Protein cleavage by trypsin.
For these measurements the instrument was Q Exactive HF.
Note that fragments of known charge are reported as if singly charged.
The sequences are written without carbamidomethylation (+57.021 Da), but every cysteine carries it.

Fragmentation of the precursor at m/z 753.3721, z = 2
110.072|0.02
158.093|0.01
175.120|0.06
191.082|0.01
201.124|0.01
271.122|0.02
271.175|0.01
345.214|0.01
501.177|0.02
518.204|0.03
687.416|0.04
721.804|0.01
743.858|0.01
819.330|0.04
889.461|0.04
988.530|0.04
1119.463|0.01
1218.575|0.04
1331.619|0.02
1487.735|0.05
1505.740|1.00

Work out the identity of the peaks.
175.120  y1
687.416  y6
889.461  y8
988.530  y9
1218.575  y11
518.204  b4
819.330  b7
1119.463  b10
1331.619  b12
158.093  y1-NH3
271.175  y2-NH3
271.122  b2-NH3
501.177  b4-NH3

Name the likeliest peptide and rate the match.
1) MRDDVSDNSVVLR (confidence 99%)

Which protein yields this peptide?
Citrate synthase (gltA2, A0ABY3Z882), residues 1 to 13.

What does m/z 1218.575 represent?
The peak at m/z 1218.575 comes from y11, that is, the last 11 residues (DDVSDNSVVLR), charge 1+.